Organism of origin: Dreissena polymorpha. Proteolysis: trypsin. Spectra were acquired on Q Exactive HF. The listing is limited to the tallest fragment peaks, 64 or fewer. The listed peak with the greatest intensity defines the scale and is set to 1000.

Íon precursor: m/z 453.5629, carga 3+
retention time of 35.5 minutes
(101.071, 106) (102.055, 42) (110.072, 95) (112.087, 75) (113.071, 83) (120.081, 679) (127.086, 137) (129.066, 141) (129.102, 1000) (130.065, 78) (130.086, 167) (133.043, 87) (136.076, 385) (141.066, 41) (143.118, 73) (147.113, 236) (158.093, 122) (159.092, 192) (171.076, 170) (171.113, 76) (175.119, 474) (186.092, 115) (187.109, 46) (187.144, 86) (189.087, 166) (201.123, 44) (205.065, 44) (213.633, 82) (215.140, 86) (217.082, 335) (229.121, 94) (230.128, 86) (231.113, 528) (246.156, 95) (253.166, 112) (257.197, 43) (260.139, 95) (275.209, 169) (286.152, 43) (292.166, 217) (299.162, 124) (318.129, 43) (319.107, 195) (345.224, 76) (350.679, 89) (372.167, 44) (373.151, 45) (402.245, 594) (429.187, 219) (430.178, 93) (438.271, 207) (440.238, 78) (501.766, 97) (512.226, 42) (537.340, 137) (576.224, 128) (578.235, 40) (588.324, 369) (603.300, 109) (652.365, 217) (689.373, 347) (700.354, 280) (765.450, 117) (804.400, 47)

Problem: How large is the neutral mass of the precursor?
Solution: From (m/z − 1.00728) × 3 we get 1357.667 Da.

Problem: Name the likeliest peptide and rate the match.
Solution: QFNGM(+15.99)IDVYKK
ID confidence: high

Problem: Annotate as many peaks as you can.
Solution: 147.11 (y1), 275.21 (y2), 438.27 (y3), 537.34 (y4), 652.37 (y5), 765.45 (y6), 129.10 (y1-18), 130.09 (y1-17), 257.20 (y2-18), 372.17 (b3-18), 373.15 (b3-17), 429.19 (b4-18), 576.22 (b5-18), 101.07 (a1), 319.11 (internal NGM(+15.99)), 120.08 (imm F), 136.08 (imm Y)
Another precursor seems to contribute: TDTWGVAR (2+), giving 175.12 (y1), 217.08 (b2), 246.16 (y2), 318.13 (b3), 345.22 (y3), 402.25 (y4), 588.32 (y5), 689.37 (y6), 804.40 (y7)